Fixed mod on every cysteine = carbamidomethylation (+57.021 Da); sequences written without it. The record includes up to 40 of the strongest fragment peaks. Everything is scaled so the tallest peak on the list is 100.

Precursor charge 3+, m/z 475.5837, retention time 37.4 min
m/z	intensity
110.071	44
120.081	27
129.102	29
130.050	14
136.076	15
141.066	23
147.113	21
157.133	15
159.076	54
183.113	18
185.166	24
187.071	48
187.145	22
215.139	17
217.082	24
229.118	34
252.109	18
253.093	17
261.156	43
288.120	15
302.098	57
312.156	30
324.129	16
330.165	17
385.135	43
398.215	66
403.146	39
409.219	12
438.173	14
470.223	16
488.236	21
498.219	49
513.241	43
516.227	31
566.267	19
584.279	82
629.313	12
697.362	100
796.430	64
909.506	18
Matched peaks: y1 +K at 147.11 | y2 +N at 261.16 | y3 +H at 398.22 | y4 +D at 513.24 | y5 +A at 584.28 | y6 +I at 697.36 | y7 +V at 796.43 | y8 +L at 909.51 | b2 +LN[Deamidated] at 229.12 | b5 +ADT at 516.23 | b6 +L at 629.31 | y1-H2O at 129.10 | y5-H2O at 566.27 | b5-H2O at 498.22 | a5 at 488.24 | internal-N[Deamidated]A-CO at 159.08 | internal-N[Deamidated]A at 187.07 | internal-TL-CO at 187.15 | internal-TL at 215.14 | internal-DT at 217.08 | internal-HN at 252.11 | internal-DH at 253.09 | internal-ADT at 288.12 | internal-N[Deamidated]AD at 302.10 | internal-DTL-H2O at 312.16 | internal-ADH at 324.13 | internal-DTL at 330.17 | internal-N[Deamidated]ADT at 403.15 | internal-ADHN at 438.17 | immonium H at 110.07
Putative peptide: LN[Deamidated]ADTLVIADHNK
Estimated confidence: 0.98
Other contenders: -
Elemental formula: C61H101N17O22
Precursor error: -1.0 ppm
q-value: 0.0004
Protein: Phenylalanine--tRNA ligase beta subunit (pheT, Q8XE32)
Position in protein: 297-309
Species: Escherichia coli
Measured neutral mass: 1423.729 Da
Order not fixed by the main ion series: L1-N2, A3-T5

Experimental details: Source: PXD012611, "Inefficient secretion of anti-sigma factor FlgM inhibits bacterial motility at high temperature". organism=Escherichia coli. SLS lysis with heat and sonication, reduction, alkylation, trypsin digestion, C18 cleanup; pooled peptides split into 6 high-pH fractions for library; nanoLC C18 on Q Exactive Plus, DDA top10 for library, DIA 19 windows for samples. Sample details: run type: fraction series; material: cells; pool: peptides of all growth temperatures (37°C and 42°C); extract: high pH reversed-phase peptide fraction. Enzyme: trypsin.